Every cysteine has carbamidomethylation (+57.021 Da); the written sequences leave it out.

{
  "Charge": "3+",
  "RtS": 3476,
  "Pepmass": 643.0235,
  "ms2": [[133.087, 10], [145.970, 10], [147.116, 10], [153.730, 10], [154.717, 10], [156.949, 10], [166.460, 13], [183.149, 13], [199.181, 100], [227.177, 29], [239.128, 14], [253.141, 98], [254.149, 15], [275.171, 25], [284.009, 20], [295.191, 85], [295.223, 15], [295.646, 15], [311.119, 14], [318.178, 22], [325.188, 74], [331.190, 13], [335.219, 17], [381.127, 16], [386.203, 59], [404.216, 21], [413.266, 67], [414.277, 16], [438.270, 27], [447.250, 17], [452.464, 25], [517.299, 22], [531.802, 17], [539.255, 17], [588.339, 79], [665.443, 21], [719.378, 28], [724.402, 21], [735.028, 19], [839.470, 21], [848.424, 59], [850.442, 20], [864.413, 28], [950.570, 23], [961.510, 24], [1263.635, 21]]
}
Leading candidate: LLPLNISQALEM[+15.9949]ALEQK, almost certain, 98%
PTMs: oxidation on M12
Molecular formula: C85H147N21O27S
Theoretical neutral mass: 1926.0496 Da
Precursor mass error: -0.5 ppm
Cleavages seen: 8 of 16
Taxon: Homo sapiens
Precursor neutral mass: 1926.049 Da
Fragment matches: 199.181 [a2] | 227.177 [b2] | 275.171 [y2] | 325.188 [internal PLN] | 386.203 [y3-H2O] | 404.216 [y3] | 438.270 [internal LPLN] | 517.299 [y4] | 588.339 [y5] | 864.413 [y7] | 950.570 [b9] | 1263.635 [y11]

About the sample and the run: Sample origin: Homo sapiens. Digestion protease: trypsin. Spectra were acquired by HCD fragmentation.